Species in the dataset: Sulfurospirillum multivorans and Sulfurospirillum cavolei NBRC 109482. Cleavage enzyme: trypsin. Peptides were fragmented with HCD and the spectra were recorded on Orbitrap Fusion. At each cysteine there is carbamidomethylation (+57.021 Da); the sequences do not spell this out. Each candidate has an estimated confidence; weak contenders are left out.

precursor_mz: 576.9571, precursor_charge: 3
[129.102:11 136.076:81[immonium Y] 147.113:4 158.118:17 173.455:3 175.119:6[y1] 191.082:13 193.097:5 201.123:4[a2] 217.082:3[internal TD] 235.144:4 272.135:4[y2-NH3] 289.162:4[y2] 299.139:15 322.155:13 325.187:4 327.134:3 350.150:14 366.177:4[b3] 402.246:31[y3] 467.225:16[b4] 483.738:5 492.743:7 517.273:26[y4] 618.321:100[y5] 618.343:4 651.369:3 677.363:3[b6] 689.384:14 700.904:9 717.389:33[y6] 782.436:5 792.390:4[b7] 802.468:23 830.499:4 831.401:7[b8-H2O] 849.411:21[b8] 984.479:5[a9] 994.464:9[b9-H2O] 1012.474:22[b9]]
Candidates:
- IDHTPIDGYVTDLNR: 99%
Mods: none
Elemental formula: C75H117N21O26
Matched intensity: 68%
Cleavages seen: 11 of 14
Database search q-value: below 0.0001
Protein: Ribonuclease J (rnj, A0AA86DYG5)
Residues: 238-252
Observed mass: 1727.849 Da